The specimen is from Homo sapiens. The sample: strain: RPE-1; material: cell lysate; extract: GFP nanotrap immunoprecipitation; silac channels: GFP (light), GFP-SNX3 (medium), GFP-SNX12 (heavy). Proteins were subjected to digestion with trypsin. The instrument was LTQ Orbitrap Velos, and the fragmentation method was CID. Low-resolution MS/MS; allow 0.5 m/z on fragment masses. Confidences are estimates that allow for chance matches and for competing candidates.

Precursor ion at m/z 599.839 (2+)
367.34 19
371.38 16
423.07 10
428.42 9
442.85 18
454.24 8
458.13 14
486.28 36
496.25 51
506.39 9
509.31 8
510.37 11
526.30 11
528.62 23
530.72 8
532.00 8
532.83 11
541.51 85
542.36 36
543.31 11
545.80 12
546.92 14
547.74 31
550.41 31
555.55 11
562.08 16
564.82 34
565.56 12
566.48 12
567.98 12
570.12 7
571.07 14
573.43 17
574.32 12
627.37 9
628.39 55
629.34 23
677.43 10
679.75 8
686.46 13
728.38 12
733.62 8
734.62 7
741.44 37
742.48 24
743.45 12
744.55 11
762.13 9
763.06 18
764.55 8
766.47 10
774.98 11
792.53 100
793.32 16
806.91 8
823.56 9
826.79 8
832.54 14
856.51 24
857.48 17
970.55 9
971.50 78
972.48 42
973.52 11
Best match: VQDDIK(+4)ESVR(+6)
How sure: secure
Mods: a SILAC label on K6 and a heavy SILAC label on R10
Chemical formula: C43[13C]6H81[2H]4N15O19
Monoisotopic mass: 1197.6599 Da
Intensity explained: 35%
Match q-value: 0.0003
Species: Homo sapiens
Observed mass: 1197.663 Da
Order taken from the database: S8-R10
Fragment annotation: 971.50 -> y8, 628.39 -> y5, 496.25 -> y4, 972.48 -> y8 iso1, 741.44 -> y6, 486.28 -> y8^2, 550.41 -> y9^2, 856.51 -> y7, 629.34 -> y5 iso1, 367.34 -> y3, 857.48 -> y7 iso1, 371.38 -> y6^2, 458.13 -> b4